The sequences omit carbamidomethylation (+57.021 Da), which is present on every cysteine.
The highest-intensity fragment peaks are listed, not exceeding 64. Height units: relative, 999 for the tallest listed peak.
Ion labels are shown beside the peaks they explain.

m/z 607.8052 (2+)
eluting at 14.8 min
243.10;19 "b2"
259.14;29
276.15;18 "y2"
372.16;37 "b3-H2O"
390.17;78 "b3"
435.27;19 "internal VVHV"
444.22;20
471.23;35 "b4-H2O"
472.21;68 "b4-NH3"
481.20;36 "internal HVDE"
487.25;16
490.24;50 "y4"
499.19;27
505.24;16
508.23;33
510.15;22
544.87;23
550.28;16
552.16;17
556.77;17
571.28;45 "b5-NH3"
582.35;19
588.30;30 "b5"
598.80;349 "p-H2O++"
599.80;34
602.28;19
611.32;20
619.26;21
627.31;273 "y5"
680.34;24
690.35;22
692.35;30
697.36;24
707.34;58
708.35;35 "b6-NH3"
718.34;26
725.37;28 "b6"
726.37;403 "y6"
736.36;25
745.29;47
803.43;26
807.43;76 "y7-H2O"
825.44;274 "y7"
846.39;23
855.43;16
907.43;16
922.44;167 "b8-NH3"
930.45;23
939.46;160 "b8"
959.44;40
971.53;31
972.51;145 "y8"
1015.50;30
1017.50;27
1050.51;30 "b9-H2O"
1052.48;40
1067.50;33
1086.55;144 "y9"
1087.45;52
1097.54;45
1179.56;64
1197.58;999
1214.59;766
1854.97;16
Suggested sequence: QNFVVHVDEK, probability 0.99
Modified residues: none | Molecular formula: C54H83N15O17 | Precursor mass error: -10.9 ppm | Intensity explained: 47% | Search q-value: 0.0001 | Protein's organism: Periconia digitata | Precursor neutral mass: 1213.596 Da

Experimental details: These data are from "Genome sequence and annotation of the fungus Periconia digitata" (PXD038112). The material is from Periconia digitata. The peptides come from proteins digested with trypsin. Instrument | timsTOF Pro.